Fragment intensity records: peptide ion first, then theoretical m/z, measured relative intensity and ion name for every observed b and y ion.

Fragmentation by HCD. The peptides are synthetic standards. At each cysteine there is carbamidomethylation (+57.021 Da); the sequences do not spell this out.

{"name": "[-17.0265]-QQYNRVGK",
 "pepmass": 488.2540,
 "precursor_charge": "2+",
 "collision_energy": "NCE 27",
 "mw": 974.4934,
 "peakList": [[147.11, 529, "y1"], [204.13, 999, "y2"], [240.10, 769, "b2"], [287.18, 70, "y5^2"], [303.20, 320, "y3"], [337.16, 140, "b5^2"], [368.71, 669, "y6^2"], [403.16, 180, "b3"], [415.20, 50, "b7^2"], [459.30, 460, "y4"], [573.35, 739, "y5"], [673.31, 609, "b5"], [736.41, 559, "y6"], [772.37, 749, "b6"], [829.40, 789, "b7"]]}

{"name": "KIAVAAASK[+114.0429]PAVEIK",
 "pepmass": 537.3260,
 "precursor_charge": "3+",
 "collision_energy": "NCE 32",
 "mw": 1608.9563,
 "peakList": [[147.11, 60, "y1"], [242.19, 30, "b2"], [260.20, 130, "y2"], [313.22, 30, "b3"], [328.70, 210, "y6^2"], [389.24, 50, "y3"], [412.29, 50, "b4"], [449.77, 50, "y7^2"], [483.33, 80, "b5"], [493.29, 40, "y8^2"], [554.37, 100, "b6"], [559.34, 80, "y5"], [599.84, 20, "y11^2"], [625.40, 180, "b7"], [656.40, 999, "y6"], [712.44, 100, "b8"], [898.54, 50, "y7"], [954.57, 50, "b9"], [985.57, 70, "y8"], [1056.60, 60, "y9"], [1127.64, 30, "y10"]]}

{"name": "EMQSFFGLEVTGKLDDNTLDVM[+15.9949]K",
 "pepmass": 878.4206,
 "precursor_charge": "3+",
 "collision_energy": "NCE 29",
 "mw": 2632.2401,
 "peakList": [[147.11, 200, "y1"], [261.09, 200, "b2"], [294.15, 250, "y2"], [389.15, 200, "b3"], [393.22, 300, "y3"], [508.24, 300, "y4"], [682.84, 150, "y12^2"], [733.36, 300, "y13^2"], [782.90, 200, "y14^2"], [836.42, 200, "y7"], [847.42, 350, "y15^2"], [903.96, 200, "y16^2"], [932.47, 999, "y17^2"], [951.45, 150, "y8"], [1006.01, 949, "y18^2"], [1066.47, 250, "y9"], [1079.54, 350, "y19^2"], [1123.06, 599, "y20^2"], [1179.56, 300, "y10"], [1187.09, 200, "y21^2"], [1364.67, 100, "y12"], [1465.72, 250, "y13"]]}

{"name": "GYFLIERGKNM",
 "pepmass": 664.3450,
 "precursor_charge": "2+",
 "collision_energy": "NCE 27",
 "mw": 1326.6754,
 "peakList": [[150.06, 80, "y1"], [221.09, 270, "b2"], [264.10, 180, "y2"], [367.68, 30, "y6^2"], [368.16, 789, "b3"], [424.23, 60, "y7^2"], [480.77, 130, "y8^2"], [481.24, 290, "b4"], [532.80, 50, "b9^2"], [554.30, 689, "y9^2"], [589.82, 430, "b10^2"], [605.32, 150, "y5"], [635.83, 60, "y10^2"], [734.36, 559, "y6"], [847.45, 999, "y7"], [879.47, 90, "b7"], [960.53, 689, "y8"], [1064.59, 470, "b9"], [1107.60, 350, "y9"]]}

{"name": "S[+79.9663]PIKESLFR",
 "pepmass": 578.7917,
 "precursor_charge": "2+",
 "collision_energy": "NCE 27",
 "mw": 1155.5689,
 "peakList": [[175.12, 100, "y1"], [265.06, 20, "b2"], [322.19, 40, "y2"], [378.14, 140, "b3"], [390.22, 160, "y6^2"], [435.27, 30, "y3"], [446.77, 130, "y7^2"], [495.29, 759, "y8^2"], [522.30, 190, "y4"], [635.28, 20, "b5"], [651.35, 450, "y5"], [779.44, 999, "y6"], [892.53, 80, "y7"]]}

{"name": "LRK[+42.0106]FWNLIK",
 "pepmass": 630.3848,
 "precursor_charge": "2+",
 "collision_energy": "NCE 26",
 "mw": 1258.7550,
 "peakList": [[147.11, 599, "y1"], [260.20, 410, "y2"], [270.19, 20, "b2"], [373.28, 110, "y3"], [387.23, 20, "b5^2"], [444.25, 470, "b6^2"], [500.79, 789, "b7^2"], [557.33, 110, "b8^2"], [587.37, 70, "b4"], [673.40, 70, "y5"], [773.45, 90, "b5"], [820.47, 30, "y6"], [887.49, 420, "b6"], [990.58, 100, "y7"], [1000.57, 999, "b7"], [1113.66, 919, "b8"]]}

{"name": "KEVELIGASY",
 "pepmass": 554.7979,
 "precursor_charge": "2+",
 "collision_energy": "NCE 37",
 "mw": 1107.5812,
 "peakList": [[182.08, 999, "y1"], [258.14, 70, "b2"], [269.11, 769, "y2"], [340.15, 40, "y3"], [357.21, 80, "b3"], [397.17, 10, "y4"], [486.26, 80, "b4"], [510.26, 20, "y5"], [599.34, 380, "b5"], [712.42, 120, "b6"], [769.45, 210, "b7"], [840.48, 120, "b8"], [927.51, 40, "b9"]]}

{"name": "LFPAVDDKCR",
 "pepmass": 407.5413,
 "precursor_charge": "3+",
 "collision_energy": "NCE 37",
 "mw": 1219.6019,
 "peakList": [[175.12, 500, "y1"], [232.13, 50, "y3^2"], [261.16, 90, "b2"], [289.64, 200, "y4^2"], [335.15, 420, "y2"], [347.15, 210, "y5^2"], [396.69, 160, "y6^2"], [432.21, 160, "y7^2"], [463.24, 999, "y3"], [480.73, 100, "y8^2"], [578.27, 759, "y4"], [693.30, 999, "y5"], [792.37, 749, "y6"], [863.40, 849, "y7"]]}

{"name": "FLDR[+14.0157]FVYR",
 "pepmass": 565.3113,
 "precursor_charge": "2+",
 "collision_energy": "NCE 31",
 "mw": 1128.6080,
 "peakList": [[175.12, 539, "y1"], [261.16, 100, "b2"], [338.18, 70, "y2"], [376.19, 50, "b3"], [377.72, 999, "y5^2"], [435.24, 70, "y6^2"], [437.25, 70, "y3"], [491.78, 30, "y7^2"], [546.30, 60, "b4"], [584.32, 300, "y4"], [693.37, 60, "b5"], [792.44, 340, "b6"], [869.46, 10, "y6"], [955.50, 370, "b7"]]}

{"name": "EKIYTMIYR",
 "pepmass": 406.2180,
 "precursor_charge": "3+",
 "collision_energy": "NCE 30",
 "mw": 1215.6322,
 "peakList": [[175.12, 360, "y1"], [226.14, 20, "y3^2"], [258.14, 70, "b2"], [291.66, 10, "y4^2"], [338.18, 769, "y2"], [342.18, 10, "y5^2"], [371.23, 60, "b3"], [451.27, 999, "y3"], [534.29, 50, "b4"], [582.31, 390, "y4"], [635.34, 50, "b5"], [683.35, 70, "y5"], [766.38, 30, "b6"]]}

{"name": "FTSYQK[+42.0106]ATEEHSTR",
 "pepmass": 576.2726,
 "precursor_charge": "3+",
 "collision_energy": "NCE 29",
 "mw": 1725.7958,
 "peakList": [[175.12, 50, "y1"], [249.12, 220, "b2"], [250.63, 30, "y4^2"], [276.17, 30, "y2"], [315.15, 30, "y5^2"], [336.16, 10, "b3"], [363.20, 130, "y3"], [379.68, 10, "y6^2"], [430.20, 90, "y7^2"], [465.72, 140, "y8^2"], [500.26, 150, "y4"], [550.77, 350, "y9^2"], [614.80, 310, "y10^2"], [629.30, 140, "y5"], [696.33, 310, "y11^2"], [739.85, 999, "y12^2"], [758.34, 130, "y6"], [790.37, 350, "y13^2"], [859.39, 330, "y7"], [930.43, 370, "y8"], [1100.53, 210, "y9"], [1228.59, 40, "y10"]]}

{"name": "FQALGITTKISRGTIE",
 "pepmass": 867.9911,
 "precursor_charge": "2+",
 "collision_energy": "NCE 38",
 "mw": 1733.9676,
 "peakList": [[148.06, 190, "y1"], [261.14, 240, "y2"], [276.13, 999, "b2"], [347.17, 609, "b3"], [460.26, 10, "b4"], [502.79, 10, "y9^2"], [517.28, 50, "b5"], [553.31, 30, "y10^2"], [575.31, 30, "y5"], [630.36, 30, "b6"], [638.37, 40, "y12^2"], [662.35, 120, "y6"], [694.91, 20, "y13^2"], [730.43, 40, "y14^2"], [731.41, 20, "b7"], [775.43, 120, "y7"], [903.53, 90, "y8"], [1004.57, 120, "y9"], [1105.62, 290, "y10"], [1218.71, 80, "y11"], [1275.73, 350, "y12"], [1388.81, 100, "y13"], [1459.85, 180, "y14"]]}

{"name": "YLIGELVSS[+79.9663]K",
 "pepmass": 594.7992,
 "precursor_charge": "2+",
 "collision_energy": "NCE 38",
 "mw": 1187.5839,
 "peakList": [[147.11, 140, "y1"], [277.15, 999, "b2"], [314.11, 70, "y2"], [390.24, 30, "b3"], [401.14, 100, "y3"], [500.21, 110, "y4"], [576.30, 30, "b5"], [613.30, 110, "y5"], [742.34, 20, "y6"], [799.36, 300, "y7"], [912.44, 220, "y8"], [1025.53, 30, "y9"]]}

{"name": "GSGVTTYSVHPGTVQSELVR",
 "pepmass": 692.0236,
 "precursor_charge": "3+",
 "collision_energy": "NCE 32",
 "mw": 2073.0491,
 "peakList": [[145.06, 60, "b2"], [175.12, 50, "y1"], [202.08, 100, "b3"], [301.15, 110, "b4"], [387.27, 30, "y3"], [402.20, 50, "b5"], [503.25, 10, "b6"], [543.30, 210, "y10^2"], [603.35, 120, "y5"], [611.83, 260, "y11^2"], [672.33, 30, "b14^2"], [704.88, 170, "y13^2"], [731.40, 70, "y6"], [786.41, 320, "y14^2"], [830.47, 40, "y7"], [836.94, 370, "y15^2"], [887.46, 999, "y16^2"], [931.52, 30, "y8"], [936.99, 40, "y17^2"], [965.51, 100, "y18^2"], [988.54, 110, "y9"], [1085.59, 999, "y10"], [1222.65, 170, "y11"], [1321.72, 20, "y12"], [1408.75, 20, "y13"]]}